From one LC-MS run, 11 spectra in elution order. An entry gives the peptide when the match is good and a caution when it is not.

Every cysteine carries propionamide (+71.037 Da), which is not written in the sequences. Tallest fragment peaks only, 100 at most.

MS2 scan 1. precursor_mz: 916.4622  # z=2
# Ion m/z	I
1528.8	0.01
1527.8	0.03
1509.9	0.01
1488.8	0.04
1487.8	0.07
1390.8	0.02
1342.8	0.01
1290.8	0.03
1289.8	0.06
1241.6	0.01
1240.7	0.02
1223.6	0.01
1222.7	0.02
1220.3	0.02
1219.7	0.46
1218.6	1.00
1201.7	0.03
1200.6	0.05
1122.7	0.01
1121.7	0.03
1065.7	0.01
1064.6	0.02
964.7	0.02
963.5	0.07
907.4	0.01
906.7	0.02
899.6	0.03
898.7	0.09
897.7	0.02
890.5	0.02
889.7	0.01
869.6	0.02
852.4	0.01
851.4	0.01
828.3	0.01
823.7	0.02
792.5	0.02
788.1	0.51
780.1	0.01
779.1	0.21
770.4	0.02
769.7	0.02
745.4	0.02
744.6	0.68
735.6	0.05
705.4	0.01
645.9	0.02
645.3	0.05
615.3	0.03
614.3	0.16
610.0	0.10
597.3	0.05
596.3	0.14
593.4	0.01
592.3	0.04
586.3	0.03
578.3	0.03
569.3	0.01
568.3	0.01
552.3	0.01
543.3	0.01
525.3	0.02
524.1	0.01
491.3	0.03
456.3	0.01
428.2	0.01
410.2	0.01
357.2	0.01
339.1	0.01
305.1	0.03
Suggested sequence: WASPTAPGTGNSITSVTGK (0.99)
Theoretical neutral mass: 1830.9112 Da | Backbone bonds with an ion: 12 of 18 | Peptide ends: one end was not made by the enzyme
Matched peaks: [(305.1, "y3"), (491.3, "y5"), (592.3, "y6"), (792.5, "y8"), (963.5, "y10"), (1121.7, "y12"), (1218.6, "y13"), (610.0, "y13²⁺"), (1289.8, "y14"), (645.3, "y14²⁺"), (1390.8, "y15"), (1487.8, "y16"), (744.6, "y16²⁺"), (788.1, "y17²⁺"), (823.7, "y18²⁺"), (614.3, "b6"), (1527.8, "b16"), (1200.6, "y13-H2O"), (779.1, "y17-H2O²⁺"), (596.3, "b6-H2O"), (586.3, "a6"), (593.4, "y6 iso1"), (615.3, "b6 iso1"), (964.7, "y10 iso1"), (1122.7, "y12 iso1"), (1219.7, "y13 iso1"), (1290.8, "y14 iso1"), (1488.8, "y16 iso1"), (1528.8, "b16 iso1")]

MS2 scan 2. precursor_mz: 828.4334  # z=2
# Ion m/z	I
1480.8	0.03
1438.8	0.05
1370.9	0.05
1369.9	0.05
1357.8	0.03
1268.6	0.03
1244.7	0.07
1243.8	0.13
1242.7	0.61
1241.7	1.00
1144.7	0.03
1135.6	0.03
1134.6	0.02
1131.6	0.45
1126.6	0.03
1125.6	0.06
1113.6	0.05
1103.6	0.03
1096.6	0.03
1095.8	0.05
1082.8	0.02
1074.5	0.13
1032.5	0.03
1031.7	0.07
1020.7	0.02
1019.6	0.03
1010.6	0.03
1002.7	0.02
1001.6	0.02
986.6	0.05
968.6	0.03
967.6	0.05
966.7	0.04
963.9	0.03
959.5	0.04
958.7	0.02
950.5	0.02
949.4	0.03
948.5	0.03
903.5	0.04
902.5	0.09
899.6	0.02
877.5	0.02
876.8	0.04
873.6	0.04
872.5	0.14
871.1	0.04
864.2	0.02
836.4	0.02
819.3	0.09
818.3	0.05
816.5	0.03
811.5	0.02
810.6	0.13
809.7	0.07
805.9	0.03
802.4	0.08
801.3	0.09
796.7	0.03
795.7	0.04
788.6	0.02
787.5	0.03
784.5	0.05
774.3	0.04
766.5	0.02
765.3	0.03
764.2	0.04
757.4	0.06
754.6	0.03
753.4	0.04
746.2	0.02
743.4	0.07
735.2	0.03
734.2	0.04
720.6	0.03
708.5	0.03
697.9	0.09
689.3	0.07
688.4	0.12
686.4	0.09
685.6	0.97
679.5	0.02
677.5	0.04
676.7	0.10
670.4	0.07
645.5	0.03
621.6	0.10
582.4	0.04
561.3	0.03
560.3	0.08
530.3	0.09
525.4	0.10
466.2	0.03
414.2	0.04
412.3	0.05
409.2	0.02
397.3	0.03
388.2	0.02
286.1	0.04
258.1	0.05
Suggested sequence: WVKPIEQEDEILR selected as M+1 (0.85); or another sequence or form (0.15)
Theoretical neutral mass: 1653.8726 Da | Backbone bonds with an ion: 8 of 12
Matched peaks: [(530.3, "y4"), (645.5, "y5"), (902.5, "y7"), (1031.7, "y8"), (1144.7, "y9"), (1241.7, "y10"), (621.6, "y10²⁺"), (1369.9, "y11"), (685.6, "y11²⁺"), (286.1, "b2"), (414.2, "b3"), (753.4, "b6"), (1010.6, "b8"), (1125.6, "b9"), (1480.8, "b12"), (757.4, "y6-NH3"), (676.7, "y11-H2O²⁺"), (397.3, "b3-NH3"), (819.3, "precursor-H2O²⁺"), (754.6, "b6 iso1"), (903.5, "y7 iso1"), (1032.5, "y8 iso1"), (1242.7, "y10 iso1"), (1370.9, "y11 iso1")]

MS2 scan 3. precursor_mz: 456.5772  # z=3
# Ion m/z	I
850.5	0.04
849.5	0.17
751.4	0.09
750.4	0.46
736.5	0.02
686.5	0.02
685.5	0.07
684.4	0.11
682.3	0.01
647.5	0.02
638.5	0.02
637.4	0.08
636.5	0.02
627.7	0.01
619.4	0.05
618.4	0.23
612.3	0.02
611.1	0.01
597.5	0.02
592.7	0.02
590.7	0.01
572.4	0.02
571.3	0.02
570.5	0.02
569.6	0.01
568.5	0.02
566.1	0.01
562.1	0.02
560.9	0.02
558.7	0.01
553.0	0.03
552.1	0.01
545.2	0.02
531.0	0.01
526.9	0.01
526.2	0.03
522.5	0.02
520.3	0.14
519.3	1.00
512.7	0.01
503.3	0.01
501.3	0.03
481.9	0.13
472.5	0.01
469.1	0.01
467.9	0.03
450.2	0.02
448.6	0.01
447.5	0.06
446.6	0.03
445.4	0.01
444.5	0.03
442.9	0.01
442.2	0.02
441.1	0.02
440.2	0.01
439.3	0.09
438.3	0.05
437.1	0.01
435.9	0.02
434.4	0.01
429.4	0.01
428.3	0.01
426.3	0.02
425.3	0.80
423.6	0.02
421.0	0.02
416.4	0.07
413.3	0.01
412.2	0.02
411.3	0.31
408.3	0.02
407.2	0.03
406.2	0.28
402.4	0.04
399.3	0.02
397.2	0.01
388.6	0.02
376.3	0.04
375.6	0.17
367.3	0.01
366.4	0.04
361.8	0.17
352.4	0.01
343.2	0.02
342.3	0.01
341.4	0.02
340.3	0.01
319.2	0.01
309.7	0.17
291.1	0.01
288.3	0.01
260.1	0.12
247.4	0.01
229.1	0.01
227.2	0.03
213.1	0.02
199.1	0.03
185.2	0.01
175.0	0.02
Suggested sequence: DIHGVDIVIN[Deamidated]GSK (0.98)
Theoretical neutral mass: 1366.7092 Da | Backbone bonds with an ion: 4 of 12
Matched peaks: [(406.2, "y4"), (519.3, "y5"), (260.1, "y5²⁺"), (618.4, "y6"), (309.7, "y6²⁺"), (637.4, "b6"), (750.4, "b7"), (375.6, "b7²⁺"), (849.5, "b8"), (425.3, "b8²⁺"), (481.9, "b9²⁺"), (501.3, "y5-H2O"), (407.2, "y4 iso1"), (520.3, "y5 iso1"), (638.5, "b6 iso1"), (751.4, "b7 iso1"), (850.5, "b8 iso1")]

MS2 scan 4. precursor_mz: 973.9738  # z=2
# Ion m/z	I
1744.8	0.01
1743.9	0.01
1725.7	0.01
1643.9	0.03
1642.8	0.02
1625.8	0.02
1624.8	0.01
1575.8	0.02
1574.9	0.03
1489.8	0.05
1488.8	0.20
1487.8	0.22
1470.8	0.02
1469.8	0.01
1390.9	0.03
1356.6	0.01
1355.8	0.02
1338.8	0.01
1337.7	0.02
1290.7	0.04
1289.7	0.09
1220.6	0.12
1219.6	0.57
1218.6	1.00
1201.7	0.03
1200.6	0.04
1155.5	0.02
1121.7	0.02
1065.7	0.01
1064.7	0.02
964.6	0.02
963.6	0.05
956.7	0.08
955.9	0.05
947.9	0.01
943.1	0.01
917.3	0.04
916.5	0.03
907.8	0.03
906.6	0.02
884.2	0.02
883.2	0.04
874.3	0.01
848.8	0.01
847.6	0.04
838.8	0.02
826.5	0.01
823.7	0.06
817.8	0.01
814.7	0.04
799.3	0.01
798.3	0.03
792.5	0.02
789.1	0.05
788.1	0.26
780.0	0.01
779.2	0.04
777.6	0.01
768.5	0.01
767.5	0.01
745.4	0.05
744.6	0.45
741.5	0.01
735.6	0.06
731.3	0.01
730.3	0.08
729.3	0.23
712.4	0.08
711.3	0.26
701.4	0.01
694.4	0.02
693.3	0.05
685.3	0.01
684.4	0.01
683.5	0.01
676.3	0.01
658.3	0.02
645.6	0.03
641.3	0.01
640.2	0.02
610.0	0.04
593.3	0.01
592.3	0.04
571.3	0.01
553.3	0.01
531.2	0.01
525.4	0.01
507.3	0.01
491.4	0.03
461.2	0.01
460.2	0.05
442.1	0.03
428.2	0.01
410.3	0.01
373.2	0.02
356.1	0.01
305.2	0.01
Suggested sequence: N[Deamidated]WASPTAPGTGNSITSVTGK (0.95)
Theoretical neutral mass: 1945.9381 Da | Backbone bonds with an ion: 14 of 19
Matched peaks: [(305.2, "y3"), (491.4, "y5"), (592.3, "y6"), (792.5, "y8"), (963.6, "y10"), (1064.7, "y11"), (1121.7, "y12"), (1218.6, "y13"), (610.0, "y13²⁺"), (1289.7, "y14"), (1487.8, "y16"), (744.6, "y16²⁺"), (1574.9, "y17"), (788.1, "y17²⁺"), (823.7, "y18²⁺"), (916.5, "y19²⁺"), (460.2, "b4"), (658.3, "b6"), (729.3, "b7"), (1642.8, "b17"), (1743.9, "b18"), (1200.6, "y13-H2O"), (442.1, "b4-H2O"), (640.2, "b6-H2O"), (711.3, "b7-H2O"), (1337.7, "b14-H2O"), (1625.8, "b17-NH3"), (461.2, "b4 iso1"), (593.3, "y6 iso1"), (730.3, "b7 iso1"), (964.6, "y10 iso1"), (1065.7, "y11 iso1"), (1219.6, "y13 iso1"), (1290.7, "y14 iso1"), (1338.8, "b14-H2O iso1"), (1488.8, "y16 iso1"), (1575.8, "y17 iso1"), (1643.9, "b17 iso1"), (1744.8, "b18 iso1")]

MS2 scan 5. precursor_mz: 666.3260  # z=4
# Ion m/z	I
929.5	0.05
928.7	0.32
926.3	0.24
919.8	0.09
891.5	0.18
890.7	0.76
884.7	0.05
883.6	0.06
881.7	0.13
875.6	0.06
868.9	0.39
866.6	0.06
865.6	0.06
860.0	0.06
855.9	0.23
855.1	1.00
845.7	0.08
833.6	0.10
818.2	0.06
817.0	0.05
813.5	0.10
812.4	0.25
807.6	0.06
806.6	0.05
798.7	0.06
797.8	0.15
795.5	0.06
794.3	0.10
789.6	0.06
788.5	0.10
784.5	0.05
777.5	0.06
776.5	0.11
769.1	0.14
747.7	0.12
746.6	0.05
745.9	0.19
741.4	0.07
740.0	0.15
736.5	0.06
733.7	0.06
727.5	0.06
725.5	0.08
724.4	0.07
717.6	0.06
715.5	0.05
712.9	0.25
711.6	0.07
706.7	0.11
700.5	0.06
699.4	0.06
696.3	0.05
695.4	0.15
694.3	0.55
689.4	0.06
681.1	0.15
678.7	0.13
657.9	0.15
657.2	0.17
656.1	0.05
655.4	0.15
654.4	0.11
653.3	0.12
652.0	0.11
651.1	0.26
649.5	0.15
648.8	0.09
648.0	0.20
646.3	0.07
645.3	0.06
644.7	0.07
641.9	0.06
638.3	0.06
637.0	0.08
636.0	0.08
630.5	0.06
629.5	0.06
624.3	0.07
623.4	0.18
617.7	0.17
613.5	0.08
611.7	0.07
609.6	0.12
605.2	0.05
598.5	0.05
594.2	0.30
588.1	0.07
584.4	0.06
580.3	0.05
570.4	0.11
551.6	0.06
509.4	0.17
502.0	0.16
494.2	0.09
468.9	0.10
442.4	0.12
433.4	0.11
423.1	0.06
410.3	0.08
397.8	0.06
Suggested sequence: EVAQVATIAAN[Deamidated]GDNKIGSDIAEAM[Oxidation]EK (0.65); or EVAQVATIAANGDN[Deamidated]KIGSDIAEAM[Oxidation]EK (0.30)
Same sequence; the site is what is uncertain.
Matched peaks under the best match: [(494.2, "y4"), (623.4, "y5"), (694.3, "y6"), (769.1, "y14²⁺"), (855.1, "y16²⁺"), (890.7, "y17²⁺"), (926.3, "y18²⁺"), (699.4, "b7"), (883.6, "b9"), (678.7, "b14²⁺"), (928.7, "b19²⁺"), (812.4, "b8 or y24³⁺"), (624.3, "y5 iso1"), (695.4, "y6 iso1")]

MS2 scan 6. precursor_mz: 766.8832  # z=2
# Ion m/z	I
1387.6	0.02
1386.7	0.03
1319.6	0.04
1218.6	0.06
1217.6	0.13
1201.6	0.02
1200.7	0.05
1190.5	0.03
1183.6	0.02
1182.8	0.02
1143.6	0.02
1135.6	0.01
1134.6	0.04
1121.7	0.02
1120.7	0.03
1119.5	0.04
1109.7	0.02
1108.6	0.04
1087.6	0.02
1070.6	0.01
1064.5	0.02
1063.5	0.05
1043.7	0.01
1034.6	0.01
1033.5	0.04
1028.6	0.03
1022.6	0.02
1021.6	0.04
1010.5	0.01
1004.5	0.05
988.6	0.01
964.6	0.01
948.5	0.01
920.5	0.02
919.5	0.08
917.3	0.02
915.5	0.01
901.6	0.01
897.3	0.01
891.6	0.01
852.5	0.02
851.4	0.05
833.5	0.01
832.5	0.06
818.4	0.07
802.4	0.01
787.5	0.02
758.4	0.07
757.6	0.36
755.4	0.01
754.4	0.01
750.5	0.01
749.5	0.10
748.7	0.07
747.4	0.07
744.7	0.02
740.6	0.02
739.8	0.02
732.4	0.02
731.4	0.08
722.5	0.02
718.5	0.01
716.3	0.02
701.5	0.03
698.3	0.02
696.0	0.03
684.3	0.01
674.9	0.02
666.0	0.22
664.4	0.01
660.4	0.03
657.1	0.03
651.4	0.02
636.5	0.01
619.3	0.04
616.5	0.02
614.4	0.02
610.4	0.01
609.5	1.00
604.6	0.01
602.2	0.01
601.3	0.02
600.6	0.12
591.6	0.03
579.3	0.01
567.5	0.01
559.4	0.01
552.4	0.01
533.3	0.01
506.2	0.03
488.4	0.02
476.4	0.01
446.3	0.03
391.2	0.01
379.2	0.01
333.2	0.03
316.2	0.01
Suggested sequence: SDLPSNSTN[Deamidated]GLLWK (0.99)
Theoretical neutral mass: 1531.7518 Da | Backbone bonds with an ion: 10 of 13
Matched peaks: [(333.2, "y2"), (446.3, "y3"), (616.5, "y5"), (731.4, "y6"), (832.5, "y7"), (919.5, "y8"), (1033.5, "y9"), (1217.6, "y11"), (609.5, "y11²⁺"), (666.0, "y12²⁺"), (701.5, "b7"), (1087.6, "b11"), (1386.7, "b13"), (600.6, "y11-H2O²⁺"), (1183.6, "b12-NH3"), (757.6, "precursor-H2O²⁺"), (732.4, "y6 iso1"), (833.5, "y7 iso1"), (920.5, "y8 iso1"), (1034.6, "y9 iso1"), (1218.6, "y11 iso1"), (1387.6, "b13 iso1")]

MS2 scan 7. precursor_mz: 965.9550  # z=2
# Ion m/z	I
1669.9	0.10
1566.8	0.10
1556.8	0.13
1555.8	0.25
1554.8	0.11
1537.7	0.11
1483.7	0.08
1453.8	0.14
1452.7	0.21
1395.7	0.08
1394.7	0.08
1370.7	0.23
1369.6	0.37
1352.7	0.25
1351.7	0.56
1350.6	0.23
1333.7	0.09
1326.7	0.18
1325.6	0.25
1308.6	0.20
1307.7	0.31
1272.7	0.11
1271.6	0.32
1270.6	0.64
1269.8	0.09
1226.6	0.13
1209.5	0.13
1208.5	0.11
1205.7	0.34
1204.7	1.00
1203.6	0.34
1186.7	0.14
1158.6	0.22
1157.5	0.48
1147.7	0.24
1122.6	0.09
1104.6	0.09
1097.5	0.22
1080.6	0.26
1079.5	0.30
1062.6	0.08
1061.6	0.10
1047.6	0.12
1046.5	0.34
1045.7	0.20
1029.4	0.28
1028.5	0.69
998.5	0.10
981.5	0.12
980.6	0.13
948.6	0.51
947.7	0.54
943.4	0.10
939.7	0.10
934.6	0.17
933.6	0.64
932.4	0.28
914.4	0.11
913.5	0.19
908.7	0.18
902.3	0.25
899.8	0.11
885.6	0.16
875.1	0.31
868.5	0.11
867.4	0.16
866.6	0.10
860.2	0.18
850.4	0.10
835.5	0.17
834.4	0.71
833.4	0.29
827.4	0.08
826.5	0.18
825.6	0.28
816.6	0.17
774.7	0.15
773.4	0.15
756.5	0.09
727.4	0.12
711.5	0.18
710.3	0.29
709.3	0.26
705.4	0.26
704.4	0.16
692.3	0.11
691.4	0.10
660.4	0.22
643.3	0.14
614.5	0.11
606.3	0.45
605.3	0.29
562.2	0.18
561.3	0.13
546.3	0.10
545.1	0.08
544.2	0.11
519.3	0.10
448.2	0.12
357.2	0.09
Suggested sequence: GGSYNTFGTLVEVSAAN[Deamidated]DK (0.98)
Theoretical neutral mass: 1929.8956 Da | Backbone bonds with an ion: 14 of 18
Matched peaks: [(448.2, "y4"), (519.3, "y5"), (606.3, "y6"), (705.4, "y7"), (834.4, "y8"), (933.6, "y9"), (1046.5, "y10"), (1147.7, "y11"), (1204.7, "y12"), (1351.7, "y13"), (1452.7, "y14"), (1566.8, "y15"), (727.4, "b7"), (998.5, "b10"), (1097.5, "b11"), (1226.6, "b12"), (1325.6, "b13"), (1483.7, "b15"), (1554.8, "b16"), (1669.9, "b17"), (1333.7, "y13-H2O"), (562.2, "b6-H2O"), (709.3, "b7-H2O"), (710.3, "b7-NH3"), (867.4, "b9-H2O"), (1079.5, "b11-H2O"), (1209.5, "b12-NH3"), (1307.7, "b13-H2O"), (1394.7, "b14-H2O"), (1395.7, "b14-NH3"), (1537.7, "b16-NH3"), (835.5, "y8 iso1"), (868.5, "b9-H2O iso1"), (934.6, "y9 iso1"), (1047.6, "y10 iso1"), (1080.6, "b11-H2O iso1"), (1205.7, "y12 iso1"), (1326.7, "b13 iso1"), (1352.7, "y13 iso1"), (1453.8, "y14 iso1")]

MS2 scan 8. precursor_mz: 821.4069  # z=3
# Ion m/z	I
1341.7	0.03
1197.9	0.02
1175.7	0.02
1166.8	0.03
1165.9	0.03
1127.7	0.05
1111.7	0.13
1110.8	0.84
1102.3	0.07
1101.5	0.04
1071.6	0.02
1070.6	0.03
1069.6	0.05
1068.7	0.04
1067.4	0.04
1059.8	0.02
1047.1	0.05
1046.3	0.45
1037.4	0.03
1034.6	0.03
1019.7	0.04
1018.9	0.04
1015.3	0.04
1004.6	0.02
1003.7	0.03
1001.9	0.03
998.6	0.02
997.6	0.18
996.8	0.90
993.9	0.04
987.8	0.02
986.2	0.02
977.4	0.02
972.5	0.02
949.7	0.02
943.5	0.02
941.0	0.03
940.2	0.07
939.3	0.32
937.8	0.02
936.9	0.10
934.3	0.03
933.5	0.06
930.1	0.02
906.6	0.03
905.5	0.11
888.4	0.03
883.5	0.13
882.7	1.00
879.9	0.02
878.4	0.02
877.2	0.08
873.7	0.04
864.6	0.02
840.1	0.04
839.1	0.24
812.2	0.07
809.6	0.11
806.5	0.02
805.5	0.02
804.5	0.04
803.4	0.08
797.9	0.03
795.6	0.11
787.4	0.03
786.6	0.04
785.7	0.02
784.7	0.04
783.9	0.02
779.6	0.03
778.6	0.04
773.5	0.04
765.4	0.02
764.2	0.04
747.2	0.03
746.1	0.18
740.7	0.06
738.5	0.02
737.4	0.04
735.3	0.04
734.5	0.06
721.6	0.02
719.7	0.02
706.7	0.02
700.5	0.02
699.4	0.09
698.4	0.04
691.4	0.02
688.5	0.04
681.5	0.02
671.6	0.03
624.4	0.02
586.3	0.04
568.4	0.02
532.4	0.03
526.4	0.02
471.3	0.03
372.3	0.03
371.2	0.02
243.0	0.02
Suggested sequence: LEQ[Deamidated]VDISSVDSTALDDLKAEQGK (0.90)
Theoretical neutral mass: 2461.2072 Da | Backbone bonds with an ion: 12 of 22
Matched peaks: [(773.5, "y7"), (888.4, "y8"), (1003.7, "y9"), (688.5, "y13²⁺"), (746.1, "y14²⁺"), (795.6, "y15²⁺"), (839.1, "y16²⁺"), (882.7, "y17²⁺"), (939.3, "y18²⁺"), (996.8, "y19²⁺"), (1046.3, "y20²⁺"), (1110.8, "y21²⁺"), (243.0, "b2"), (372.3, "b3"), (471.3, "b4"), (586.3, "b5"), (699.4, "b6"), (972.5, "b9"), (700.5, "b6 iso1"), (1004.6, "y9 iso1")]

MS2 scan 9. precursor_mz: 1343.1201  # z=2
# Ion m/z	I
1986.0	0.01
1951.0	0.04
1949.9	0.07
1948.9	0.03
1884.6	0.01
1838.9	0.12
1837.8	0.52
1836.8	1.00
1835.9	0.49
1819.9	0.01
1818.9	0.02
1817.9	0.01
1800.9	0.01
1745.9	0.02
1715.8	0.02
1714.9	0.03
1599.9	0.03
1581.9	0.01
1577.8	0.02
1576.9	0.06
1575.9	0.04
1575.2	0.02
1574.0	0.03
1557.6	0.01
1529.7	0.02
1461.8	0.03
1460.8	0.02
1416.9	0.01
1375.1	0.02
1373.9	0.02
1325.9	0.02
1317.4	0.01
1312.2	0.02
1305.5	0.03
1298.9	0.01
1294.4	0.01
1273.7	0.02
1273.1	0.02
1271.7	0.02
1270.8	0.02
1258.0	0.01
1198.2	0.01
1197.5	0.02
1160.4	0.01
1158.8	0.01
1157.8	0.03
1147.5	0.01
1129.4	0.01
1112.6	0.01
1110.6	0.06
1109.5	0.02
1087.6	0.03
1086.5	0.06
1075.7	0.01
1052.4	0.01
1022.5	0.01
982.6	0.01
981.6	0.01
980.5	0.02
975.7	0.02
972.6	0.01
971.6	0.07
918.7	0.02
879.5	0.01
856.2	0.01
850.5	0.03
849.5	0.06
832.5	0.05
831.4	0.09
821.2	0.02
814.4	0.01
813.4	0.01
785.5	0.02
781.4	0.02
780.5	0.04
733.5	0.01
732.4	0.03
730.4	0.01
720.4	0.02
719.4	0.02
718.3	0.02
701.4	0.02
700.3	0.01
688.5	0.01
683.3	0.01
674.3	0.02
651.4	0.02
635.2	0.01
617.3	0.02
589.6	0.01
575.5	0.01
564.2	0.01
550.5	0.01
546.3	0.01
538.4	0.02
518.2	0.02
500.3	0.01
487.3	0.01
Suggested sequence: EGYGEVTLPYDSTYETVELEYAR selected as M+1 (0.99)
Theoretical neutral mass: 2683.2177 Da | Backbone bonds with an ion: 3 of 22
Matched peaks: [(780.5, "y6"), (1835.9, "y15"), (1948.9, "y16"), (849.5, "b8"), (1818.9, "y15-NH3"), (518.2, "b5-H2O"), (617.3, "b6-H2O"), (718.3, "b7-H2O"), (831.4, "b8-H2O"), (781.4, "y6 iso1"), (832.5, "b8-H2O iso1"), (850.5, "b8 iso1"), (1819.9, "y15-NH3 iso1")]

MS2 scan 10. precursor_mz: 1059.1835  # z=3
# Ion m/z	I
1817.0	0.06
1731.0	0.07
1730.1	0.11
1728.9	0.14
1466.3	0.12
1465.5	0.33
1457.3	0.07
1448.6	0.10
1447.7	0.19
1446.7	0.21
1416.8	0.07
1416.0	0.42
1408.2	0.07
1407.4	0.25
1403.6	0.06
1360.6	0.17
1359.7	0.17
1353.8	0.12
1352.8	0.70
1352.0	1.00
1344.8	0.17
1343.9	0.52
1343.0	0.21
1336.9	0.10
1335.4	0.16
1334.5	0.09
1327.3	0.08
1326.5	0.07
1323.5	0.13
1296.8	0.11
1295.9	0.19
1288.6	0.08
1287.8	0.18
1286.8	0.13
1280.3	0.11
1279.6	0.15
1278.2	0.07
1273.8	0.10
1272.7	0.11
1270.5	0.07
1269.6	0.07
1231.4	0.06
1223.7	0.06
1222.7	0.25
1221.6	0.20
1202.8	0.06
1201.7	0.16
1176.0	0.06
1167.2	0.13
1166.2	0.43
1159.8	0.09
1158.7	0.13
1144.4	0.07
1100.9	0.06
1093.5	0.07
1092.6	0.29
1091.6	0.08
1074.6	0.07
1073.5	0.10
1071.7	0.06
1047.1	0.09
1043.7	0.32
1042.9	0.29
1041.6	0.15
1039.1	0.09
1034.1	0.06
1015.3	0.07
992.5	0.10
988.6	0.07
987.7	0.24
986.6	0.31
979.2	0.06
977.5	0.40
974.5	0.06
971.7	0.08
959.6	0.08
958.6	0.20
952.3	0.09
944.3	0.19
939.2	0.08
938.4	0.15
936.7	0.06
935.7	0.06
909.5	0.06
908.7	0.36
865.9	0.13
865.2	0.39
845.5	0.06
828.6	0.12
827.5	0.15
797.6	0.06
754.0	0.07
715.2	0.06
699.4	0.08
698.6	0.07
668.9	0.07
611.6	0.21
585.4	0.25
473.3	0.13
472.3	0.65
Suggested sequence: LTNSSDKNNVQSASPNN[Deamidated]MNSLMELLPSLR (0.40); or LTNSSDKNNVQSASPN[Deamidated]NMNSLMELLPSLR (0.35); or LTNSSDKNNVQSASPNNMN[Deamidated]SLMELLPSLR (0.05); or another sequence or form (0.20)
Same sequence; the site is what is uncertain.
Matched peaks under the best match: [(472.3, "y4"), (585.4, "y5"), (698.6, "y6"), (827.5, "y7"), (958.6, "y8"), (1071.7, "y9"), (1272.7, "y11"), (1403.6, "y12"), (865.2, "y15²⁺"), (1817.0, "y16"), (908.7, "y16²⁺"), (1279.6, "y23²⁺"), (1336.9, "y24²⁺"), (974.5, "b9"), (1073.5, "b10"), (1201.7, "b11"), (1359.7, "b13"), (1446.7, "b14"), (952.3, "b18²⁺"), (1295.9, "b24²⁺"), (1092.6, "y20-H2O²⁺"), (1166.2, "b22-H2O²⁺"), (1343.9, "b25-H2O²⁺"), (1158.7, "y10 or y21²⁺"), (473.3, "y4 iso1"), (959.6, "y8 iso1"), (1074.6, "b10 iso1"), (1202.8, "b11 iso1"), (1273.8, "y11 iso1"), (1360.6, "b13 iso1"), (1447.7, "b14 iso1")]

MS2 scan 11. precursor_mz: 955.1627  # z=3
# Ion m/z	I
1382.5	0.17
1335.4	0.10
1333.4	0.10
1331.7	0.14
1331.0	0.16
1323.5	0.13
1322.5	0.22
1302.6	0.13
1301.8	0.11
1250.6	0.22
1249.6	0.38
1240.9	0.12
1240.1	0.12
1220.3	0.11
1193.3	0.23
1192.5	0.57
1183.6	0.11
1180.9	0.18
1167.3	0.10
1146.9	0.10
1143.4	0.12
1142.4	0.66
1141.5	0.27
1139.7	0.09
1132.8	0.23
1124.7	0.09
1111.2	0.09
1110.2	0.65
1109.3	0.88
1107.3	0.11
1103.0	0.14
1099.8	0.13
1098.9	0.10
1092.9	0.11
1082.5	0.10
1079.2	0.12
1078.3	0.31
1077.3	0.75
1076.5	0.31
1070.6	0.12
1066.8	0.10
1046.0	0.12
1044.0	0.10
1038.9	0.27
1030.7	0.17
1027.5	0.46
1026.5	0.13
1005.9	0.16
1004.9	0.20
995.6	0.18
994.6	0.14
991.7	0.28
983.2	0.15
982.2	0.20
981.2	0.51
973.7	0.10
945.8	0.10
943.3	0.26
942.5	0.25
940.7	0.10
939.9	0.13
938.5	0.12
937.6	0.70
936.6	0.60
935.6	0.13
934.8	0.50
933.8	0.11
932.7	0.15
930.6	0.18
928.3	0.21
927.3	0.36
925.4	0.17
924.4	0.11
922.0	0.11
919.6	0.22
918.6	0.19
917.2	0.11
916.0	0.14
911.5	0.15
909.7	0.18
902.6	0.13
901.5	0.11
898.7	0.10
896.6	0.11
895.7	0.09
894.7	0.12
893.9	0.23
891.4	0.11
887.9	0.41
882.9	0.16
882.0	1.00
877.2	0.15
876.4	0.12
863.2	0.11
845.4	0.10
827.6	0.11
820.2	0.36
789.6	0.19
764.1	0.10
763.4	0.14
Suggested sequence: VTYNTETAQTIISGMGQLHLEIAVDR selected as M+3 (0.60); or another sequence or form (0.40)
Matched peaks: [(763.4, "y14²⁺"), (820.2, "y15²⁺"), (927.3, "y17²⁺"), (1077.3, "y20²⁺"), (1192.5, "y22²⁺"), (1249.6, "y23²⁺")]

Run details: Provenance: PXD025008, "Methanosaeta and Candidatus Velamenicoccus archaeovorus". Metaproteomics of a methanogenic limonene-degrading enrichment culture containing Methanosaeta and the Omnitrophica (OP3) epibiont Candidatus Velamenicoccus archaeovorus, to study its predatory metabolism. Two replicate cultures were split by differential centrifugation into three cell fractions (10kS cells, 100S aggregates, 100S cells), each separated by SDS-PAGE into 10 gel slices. Recorded for this sample: run type: fraction series; organism: Methanosaeta and Candidatus Velamenicoccus archaeovorus (enrichment culture); material: cells; medium: methanogenic medium with limonene as carbon source; extract: 10 000 S pellet (10kS cells); fraction: gel slice 04. Digest: trypsin. Acquisition details: instrument LTQ Orbitrap Velos, fragmentation CID. Fragment m/z values are accurate only to about 0.5.